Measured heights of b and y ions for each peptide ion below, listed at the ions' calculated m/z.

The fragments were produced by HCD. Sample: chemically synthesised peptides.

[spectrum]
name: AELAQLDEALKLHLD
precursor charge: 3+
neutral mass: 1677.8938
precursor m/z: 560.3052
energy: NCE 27
mass/charge, height, Annotation
134.045, 12, y1
201.087, 72, b2
247.129, 13, y2
313.187, 13, y5 2+
314.171, 25, b3
384.188, 5, y3
385.208, 4, b4
497.272, 3, y4
513.267, 3, b5
527.282, 8, y9 2+
583.824, 21, y10 2+
625.367, 8, y5
647.854, 36, y11 2+
648.364, 23, b12 2+
683.372, 100, y12 2+
738.451, 6, y6
739.914, 95, y13 2+
741.378, 5, b7
804.436, 10, y14 2+
809.488, 5, y7
938.531, 6, y8
1053.557, 10, y9
1166.642, 5, y10

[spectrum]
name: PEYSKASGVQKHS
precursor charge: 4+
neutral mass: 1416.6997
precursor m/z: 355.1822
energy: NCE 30
mass/charge, height, Annotation
106.050, 26, y1
227.103, 97, b2
243.109, 100, y2
250.135, 3, y4 2+
299.669, 7, y5 2+
303.150, 3, b5 2+
328.180, 24, y6 2+
338.669, 8, b6 2+
371.204, 26, y3
371.696, 41, y7 2+
382.185, 4, b7 2+
390.166, 34, b3
397.875, 6, y11 3+
407.214, 31, y8 2+
410.695, 21, b8 2+
438.226, 3, b12 3+
471.262, 6, y9 2+
477.198, 18, b4
499.262, 30, y4
514.778, 15, y10 2+
598.331, 5, y5
605.293, 4, b5
655.352, 15, y6
742.384, 10, y7
813.421, 9, y8

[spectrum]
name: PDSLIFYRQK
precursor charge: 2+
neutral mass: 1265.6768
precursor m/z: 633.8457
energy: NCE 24
mass/charge, height, Annotation
147.113, 7, y1
213.087, 25, b2
275.171, 5, y2
300.119, 33, b3
413.203, 50, b4
427.748, 4, y6 2+
431.272, 15, y3
484.290, 2, y7 2+
496.764, 1, b8 2+
526.287, 31, b5
527.806, 100, y8 2+
560.793, 9, b9 2+
585.319, 19, y9 2+
594.336, 35, y4
673.356, 10, b6
741.404, 94, y5
836.419, 2, b7
854.488, 50, y6
967.572, 8, y7
992.520, 6, b8
1054.604, 21, y8
1120.579, 5, b9
1169.631, 10, y9

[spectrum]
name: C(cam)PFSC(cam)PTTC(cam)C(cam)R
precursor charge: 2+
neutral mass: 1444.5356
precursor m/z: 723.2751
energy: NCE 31
mass/charge, height, Annotation
175.119, 8, y1
258.091, 8, b2
397.668, 3, y6 2+
405.159, 44, b3
477.683, 3, y7 2+
492.191, 11, b4
495.180, 3, y3
596.228, 3, y4
643.260, 13, y10 2+
652.222, 3, b5
697.276, 7, y5
794.328, 100, y6
954.359, 37, y7
1041.391, 59, y8
1188.459, 27, y9

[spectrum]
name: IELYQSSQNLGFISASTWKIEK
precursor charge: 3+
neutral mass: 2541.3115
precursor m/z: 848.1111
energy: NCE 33
mass/charge, height, Annotation
147.113, 8, y1
243.134, 100, b2
276.155, 9, y2
356.218, 29, b3
389.239, 9, y3
517.334, 11, y4
519.281, 3, b4
703.414, 12, y5
734.372, 5, b6
740.414, 4, y13 2+
797.435, 5, y14 2+
804.461, 9, y6
821.404, 4, b7
891.493, 18, y7
904.981, 5, y16 2+
948.497, 14, y17 2+
962.531, 13, y8
1012.526, 6, y18 2+
1049.563, 37, y9
1094.058, 9, y19 2+
1162.647, 20, y10
1309.715, 9, y11
1366.737, 31, y12
1479.821, 6, y13
1593.864, 5, y14
1808.954, 3, y16

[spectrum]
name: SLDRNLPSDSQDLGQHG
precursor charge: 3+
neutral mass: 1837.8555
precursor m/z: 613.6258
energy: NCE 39
mass/charge, height, Annotation
201.123, 20, b2
213.098, 100, y2
256.135, 2, y5 2+
341.157, 6, y3
350.193, 3, b6 2+
398.178, 42, y4
398.719, 2, b7 2+
472.251, 23, b4
511.262, 26, y5
586.294, 70, b5
626.289, 23, y6
627.291, 6, y12 2+
699.378, 62, b6
754.348, 2, y7
841.380, 6, y8
883.463, 6, b8
956.407, 3, y9
998.490, 21, b9
1043.439, 5, y10
1085.522, 5, b10
1140.492, 3, y11

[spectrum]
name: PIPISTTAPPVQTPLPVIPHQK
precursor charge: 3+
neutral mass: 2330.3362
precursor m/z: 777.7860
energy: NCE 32
mass/charge, height, Annotation
147.113, 2, y1
211.144, 43, b2
275.171, 9, y2
308.197, 6, b3
409.748, 32, y7 2+
412.230, 8, y3
421.281, 6, b4
466.290, 2, y8 2+
508.313, 3, b5
509.283, 100, y4
514.816, 5, y9 2+
565.340, 4, y10 2+
609.361, 1, b6
622.367, 13, y5
710.408, 3, b7
721.436, 3, y6
727.430, 1, y13 2+
775.956, 32, y14 2+
781.445, 23, b8
818.488, 62, y7
878.498, 3, b9
931.572, 5, y8
1028.625, 45, y9
1061.107, 2, y20 2+
1074.619, 4, b11
1129.673, 12, y10
1202.678, 1, b12
1257.731, 3, y11
1303.726, 3, b13
1356.800, 1, y12
1453.853, 2, y13
1550.905, 6, y14

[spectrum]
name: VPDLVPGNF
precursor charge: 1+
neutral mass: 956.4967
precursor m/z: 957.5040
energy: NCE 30
mass/charge, height, Annotation
197.128, 3, b2
280.129, 11, y2
312.155, 18, b3
337.151, 3, y3
425.239, 100, b4
434.203, 96, y4
524.308, 38, b5
533.272, 8, y5
858.436, 2, y8

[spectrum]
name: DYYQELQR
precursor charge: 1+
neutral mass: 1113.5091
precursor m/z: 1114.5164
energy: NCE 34
mass/charge, height, Annotation
175.119, 64, y1
279.098, 27, b2
303.178, 10, y2
416.262, 36, y3
442.161, 24, b3
545.304, 7, y4
570.219, 18, b4
673.363, 5, y5
699.262, 37, b5
812.346, 8, b6
836.426, 7, y6
999.489, 100, y7

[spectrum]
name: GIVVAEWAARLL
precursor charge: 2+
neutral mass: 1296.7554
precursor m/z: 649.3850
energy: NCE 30
mass/charge, height, Annotation
171.113, 45, b2
270.181, 100, b3
369.250, 24, b4
440.287, 19, b5
472.324, 14, y4
543.361, 21, y5
729.441, 34, y6
858.483, 77, y7
929.520, 94, y8
1028.589, 49, y9
1053.584, 18, b10
1127.657, 15, y10

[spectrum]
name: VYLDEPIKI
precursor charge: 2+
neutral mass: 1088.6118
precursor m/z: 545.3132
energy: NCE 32
mass/charge, height, Annotation
132.102, 3, y1
260.197, 56, y2
263.139, 64, b2
373.281, 3, y3
376.223, 3, b3
470.334, 63, y4
491.250, 2, b4
495.779, 1, y8 2+
599.376, 26, y5
620.293, 2, b5
714.403, 43, y6
717.345, 2, b6
827.487, 100, y7
990.551, 41, y8